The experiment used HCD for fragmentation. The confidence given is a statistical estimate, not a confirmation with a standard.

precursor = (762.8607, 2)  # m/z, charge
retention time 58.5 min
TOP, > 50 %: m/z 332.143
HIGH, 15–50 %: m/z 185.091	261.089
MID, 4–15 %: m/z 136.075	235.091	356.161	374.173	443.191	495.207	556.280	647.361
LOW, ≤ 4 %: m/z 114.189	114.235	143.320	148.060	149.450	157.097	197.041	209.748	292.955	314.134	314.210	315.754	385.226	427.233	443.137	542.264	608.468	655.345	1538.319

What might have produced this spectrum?
EMLVSILDEYPSE
Reliability: confident

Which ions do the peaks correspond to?
* 148.060 = y_1
* 235.091 = y_2
* 332.143 = y_3
* 495.207 = y_4
* 261.089 = b_2
* 374.173 = b_3
* 314.134 = y_3-H2O
* 356.161 = b_3-H2O
* 542.264 = b_5-H2O
* 655.345 = b_6-H2O
* 157.097 = PS-CO internal
* 185.091 = PS internal
* 136.075 = immonium Y